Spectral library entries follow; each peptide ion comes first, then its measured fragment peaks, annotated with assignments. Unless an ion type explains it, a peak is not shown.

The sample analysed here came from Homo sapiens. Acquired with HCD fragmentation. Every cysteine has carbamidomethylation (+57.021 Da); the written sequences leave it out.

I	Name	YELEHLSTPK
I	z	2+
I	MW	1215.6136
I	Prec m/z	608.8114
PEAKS
110.071 : 90 imm H,
129.102 : 100 y1-H2O,
130.085 : 9 y1-NH3,
136.076 : 100 imm Y,
147.112 : 55 y1,
215.138 : 25 internal EL-CO,
226.154 : 24 y2-H2O,
243.134 : 16 internal EL,
244.164 : 60 y2,
265.117 : 73 a2,
293.112 : 68 b2,
341.697 : 19 y6^2,
345.211 : 14 y3,
380.192 : 12 internal LEH,
432.244 : 26 y4,
527.282 : 18 y9^2,
545.331 : 18 y5,
682.382 : 70 y6,
924.509 : 47 y8
How sure: 99%

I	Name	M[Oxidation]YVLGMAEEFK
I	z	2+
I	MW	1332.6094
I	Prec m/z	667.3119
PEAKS
102.055 : 8 imm E,
104.053 : 17 imm M,
120.081 : 47 imm F,
129.102 : 44 y1-H2O,
130.086 : 30 y1-NH3,
136.076 : 58 imm Y,
143.117 : 6 internal LG-CO,
147.113 : 40 y1,
171.112 : 4 internal LG,
173.093 : 3 internal AE-CO,
201.087 : 6 internal AE,
247.107 : 22 b2-CH4SO,
270.179 : 6 internal VLG,
276.170 : 4 y2-H2O,
283.111 : 100 a2,
294.180 : 29 y2,
311.106 : 75 b2,
330.131 : 4 internal AEE,
346.177 : 35 b3-CH4SO,
382.177 : 5 a3,
405.214 : 19 y3-H2O,
410.174 : 97 b3,
423.221 : 18 y3,
552.268 : 17 y4,
623.302 : 19 y5,
635.309 : 15 p-CH4SO^2,
647.320 : 4 b6-CH4SO,
754.335 : 13 y6,
764.352 : 5 b7-H2O,
811.365 : 66 y7,
924.450 : 92 y8,
1023.523 : 46 y9,
1186.592 : 6 y10
How sure: 99%

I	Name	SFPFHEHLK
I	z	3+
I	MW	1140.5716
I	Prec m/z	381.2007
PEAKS
110.072 : 10 imm H,
120.082 : 27 imm F,
129.103 : 9 y1-H2O,
130.087 : 7 y1-NH3,
147.114 : 9 y1,
207.114 : 100 a2,
217.135 : 20 internal FP-CO,
223.157 : 3 internal HL-CO,
235.109 : 6 b2,
245.130 : 6 internal FP,
249.099 : 4 internal HE-H2O,
251.152 : 6 internal HL,
260.198 : 6 y2,
267.109 : 5 internal HE,
285.135 : 4 internal FH,
303.166 : 1 y7^3,
332.184 : 12 y5^2,
386.159 : 7 internal HEH-H2O,
397.258 : 10 y3,
404.169 : 1 internal HEH,
405.719 : 7 y6^2,
414.179 : 1 internal FHE,
445.241 : 3 y7-H2O^2,
454.245 : 27 y7^2,
508.289 : 3 y4-H2O,
511.233 : 4 internal PFHE,
517.252 : 5 internal HEHL,
526.301 : 7 y4,
551.238 : 3 internal FHEH,
648.291 : 7 internal PFHEH,
663.360 : 20 y5,
761.373 : 4 internal PFHEHL,
810.428 : 13 y6
How sure: 99%